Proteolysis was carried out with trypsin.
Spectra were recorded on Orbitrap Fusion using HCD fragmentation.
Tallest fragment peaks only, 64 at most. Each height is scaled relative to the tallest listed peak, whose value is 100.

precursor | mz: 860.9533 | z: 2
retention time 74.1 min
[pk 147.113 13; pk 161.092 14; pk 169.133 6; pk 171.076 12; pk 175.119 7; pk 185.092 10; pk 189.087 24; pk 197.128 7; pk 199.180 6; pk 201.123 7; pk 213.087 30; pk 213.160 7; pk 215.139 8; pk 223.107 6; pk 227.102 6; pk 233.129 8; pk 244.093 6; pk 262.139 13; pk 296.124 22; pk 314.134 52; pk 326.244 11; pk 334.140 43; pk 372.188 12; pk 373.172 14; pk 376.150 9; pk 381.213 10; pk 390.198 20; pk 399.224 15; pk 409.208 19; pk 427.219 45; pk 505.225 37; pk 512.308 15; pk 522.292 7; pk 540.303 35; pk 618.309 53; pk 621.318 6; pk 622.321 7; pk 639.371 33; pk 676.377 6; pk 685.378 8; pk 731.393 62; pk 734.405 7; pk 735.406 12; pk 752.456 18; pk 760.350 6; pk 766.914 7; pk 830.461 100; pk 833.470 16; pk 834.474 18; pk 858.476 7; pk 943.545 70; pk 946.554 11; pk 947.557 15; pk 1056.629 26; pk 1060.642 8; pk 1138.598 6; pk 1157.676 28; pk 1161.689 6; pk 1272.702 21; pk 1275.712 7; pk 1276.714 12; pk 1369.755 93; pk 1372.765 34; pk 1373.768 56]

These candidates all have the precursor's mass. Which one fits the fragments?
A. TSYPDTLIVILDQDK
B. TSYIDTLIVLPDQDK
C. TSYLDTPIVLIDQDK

A, namely TSYPDTLIVILDQDK. Number of matched b and y ions: 15 for A, 8 for B and 12 for C.

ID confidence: 99%
Fragment matches:
m/z 147.113: y(1)
m/z 262.139: y(2)
m/z 390.198: y(3)
m/z 505.225: y(4)
m/z 618.309: y(5)
m/z 731.393: y(6)
m/z 830.461: y(7)
m/z 943.545: y(8)
m/z 1056.629: y(9)
m/z 1157.676: y(10)
m/z 1272.702: y(11)
m/z 1369.755: y(12)
m/z 685.378: y(12) 2+
m/z 766.914: y(13) 2+
m/z 189.087: b(2)
m/z 372.188: y(3)-H2O
m/z 373.172: y(3)-NH3
m/z 676.377: y(12)-H2O 2+
m/z 171.076: b(2)-H2O
m/z 334.140: b(3)-H2O
m/z 760.350: b(7)-H2O
m/z 161.092: a(2)
m/z 185.092: internal PD-CO
m/z 197.128: internal TL-H2O
m/z 213.087: internal PD
m/z 213.160: internal IV
m/z 215.139: internal TL
m/z 244.093: internal DQ
m/z 296.124: internal PDT-H2O
m/z 314.134: internal PDT
m/z 326.244: internal LIV
m/z 376.150: internal YPD
m/z 427.219: internal PDTL
m/z 540.303: internal PDTLI
m/z 639.371: internal PDTLIV